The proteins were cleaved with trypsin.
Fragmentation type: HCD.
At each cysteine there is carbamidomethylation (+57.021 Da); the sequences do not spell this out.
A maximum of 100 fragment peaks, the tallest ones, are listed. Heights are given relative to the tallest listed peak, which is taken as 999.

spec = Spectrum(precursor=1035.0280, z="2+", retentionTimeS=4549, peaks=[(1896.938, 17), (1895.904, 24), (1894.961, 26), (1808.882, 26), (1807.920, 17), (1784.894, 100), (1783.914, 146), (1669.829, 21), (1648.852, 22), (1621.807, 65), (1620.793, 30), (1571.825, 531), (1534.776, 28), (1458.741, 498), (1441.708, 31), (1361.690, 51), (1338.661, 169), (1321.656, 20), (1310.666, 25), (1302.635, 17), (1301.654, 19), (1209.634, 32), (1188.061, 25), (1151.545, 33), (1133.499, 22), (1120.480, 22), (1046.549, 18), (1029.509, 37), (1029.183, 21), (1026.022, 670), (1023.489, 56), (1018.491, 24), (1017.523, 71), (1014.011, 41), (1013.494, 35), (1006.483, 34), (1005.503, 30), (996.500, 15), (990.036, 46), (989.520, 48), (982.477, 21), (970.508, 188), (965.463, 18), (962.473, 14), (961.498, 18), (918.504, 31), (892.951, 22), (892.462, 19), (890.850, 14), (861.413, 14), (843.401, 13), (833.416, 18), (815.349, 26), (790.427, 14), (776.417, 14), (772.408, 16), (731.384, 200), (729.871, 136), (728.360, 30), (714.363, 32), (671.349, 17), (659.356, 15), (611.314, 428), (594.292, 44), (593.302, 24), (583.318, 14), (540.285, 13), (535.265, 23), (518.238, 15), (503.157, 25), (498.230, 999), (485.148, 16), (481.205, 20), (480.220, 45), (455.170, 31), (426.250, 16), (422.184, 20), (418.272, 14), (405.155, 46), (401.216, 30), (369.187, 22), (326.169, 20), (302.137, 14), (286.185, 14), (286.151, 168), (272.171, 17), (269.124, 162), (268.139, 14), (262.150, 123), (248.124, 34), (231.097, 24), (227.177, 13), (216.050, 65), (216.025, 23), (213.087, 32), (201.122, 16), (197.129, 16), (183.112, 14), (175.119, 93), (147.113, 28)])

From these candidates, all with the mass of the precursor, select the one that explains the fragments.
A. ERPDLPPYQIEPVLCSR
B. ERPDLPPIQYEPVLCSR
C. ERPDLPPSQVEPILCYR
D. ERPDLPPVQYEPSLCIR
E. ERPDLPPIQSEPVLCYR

ERPDLPPIQYEPVLCSR, candidate B. Matched b and y ions: 20 for A, 24 for B, 12 for C, 13 for D and 16 for E.

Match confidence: 99%
Peaks accounted for:
m/z 175.12: y1 +R
m/z 262.15: y2 +S
m/z 422.18: y3 +C
m/z 535.27: y4 +L
m/z 731.38: y6 +PV
m/z 1023.49: y8 +YE
m/z 1151.55: y9 +Q
m/z 1361.69: y11 +PI
m/z 1458.74: y12 +P
m/z 729.87: y12++
m/z 1571.83: y13 +L
m/z 1783.91: y15 +PD
m/z 892.46: y15++
m/z 970.51: y16++ +R
m/z 286.15: b2 +ER
m/z 498.23: b4 +PD
m/z 611.31: b5 +L
m/z 918.50: b8 +PPI
m/z 1046.55: b9 +Q
m/z 1209.63: b10 +Y
m/z 1338.66: b11 +E
m/z 1534.78: b13 +PV
m/z 1807.92: b15 +LC
m/z 1894.96: b16 +S
m/z 405.16: y3-NH3
m/z 518.24: y4-NH3
m/z 714.36: y6-NH3
m/z 843.40: y7-NH3
m/z 1441.71: y12-NH3
m/z 1669.83: y14-NH3
m/z 961.50: y16-H2O++
m/z 268.14: b2-H2O
m/z 269.12: b2-NH3
m/z 480.22: b4-H2O
m/z 481.21: b4-NH3
m/z 593.30: b5-H2O
m/z 594.29: b5-NH3
m/z 1321.66: b11-NH3
m/z 583.32: a5
m/z 1310.67: a11
m/z 1026.02: precursor-H2O++
m/z 197.13: internal PV
m/z 213.09: internal PD
m/z 326.17: internal PDL
m/z 369.19: internal RPD
m/z 728.36: internal PPIQYE